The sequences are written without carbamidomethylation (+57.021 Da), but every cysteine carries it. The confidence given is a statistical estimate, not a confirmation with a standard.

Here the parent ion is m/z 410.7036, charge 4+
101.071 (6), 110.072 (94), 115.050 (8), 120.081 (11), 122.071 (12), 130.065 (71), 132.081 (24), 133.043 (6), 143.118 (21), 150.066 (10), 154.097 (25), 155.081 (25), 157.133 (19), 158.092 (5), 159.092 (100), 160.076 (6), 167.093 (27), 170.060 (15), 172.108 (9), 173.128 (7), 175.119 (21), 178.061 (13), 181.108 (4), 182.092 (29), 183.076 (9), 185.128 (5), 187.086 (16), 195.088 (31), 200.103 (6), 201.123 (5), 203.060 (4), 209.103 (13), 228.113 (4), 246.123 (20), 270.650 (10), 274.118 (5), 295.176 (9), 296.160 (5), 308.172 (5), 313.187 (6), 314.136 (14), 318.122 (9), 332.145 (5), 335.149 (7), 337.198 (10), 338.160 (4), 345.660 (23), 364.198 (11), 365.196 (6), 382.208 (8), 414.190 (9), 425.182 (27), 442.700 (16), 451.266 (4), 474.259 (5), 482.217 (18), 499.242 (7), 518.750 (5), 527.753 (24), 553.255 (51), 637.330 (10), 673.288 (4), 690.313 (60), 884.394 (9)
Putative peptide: QALSWGLGHHAFCR
Probability correct: 0.99
Runners-up: none found
Mods: only the fixed ones; Error: +0.9 ppm; Backbone bonds with an ion: 11 of 13; Organism: Mus musculus
Annotation:
101.071 → a1
110.072 → imm H
120.081 → imm F
133.043 → imm C(cam)
157.133 → internal AL-28
158.092 → y1-17
159.092 → imm W
167.093 → internal GH-28
172.108 → a2
173.128 → internal LS-28
175.119 → y1
181.108 → internal HA-28
182.092 → b2-18
183.076 → b2-17
185.128 → internal AL
195.088 → internal GH
200.103 → b2
201.123 → internal LS
209.103 → internal HA
246.123 → internal SW-28
274.118 → internal SW
295.176 → b3-18
296.160 → b3-17
308.172 → internal LGH
313.187 → b3
318.122 → y2-17
332.145 → internal GHH
335.149 → y2
345.660 → y5^2
365.196 → internal GLGH
382.208 → b4-18
414.190 → y6^2
442.700 → y7^2
482.217 → y3
499.242 → y8^2
527.753 → y9^2
553.255 → y4
673.288 → y5-17
690.313 → y5
884.394 → y7

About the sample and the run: Taxonomy: Mus musculus. The enzyme used for digestion was trypsin. Source instrument: Q Exactive.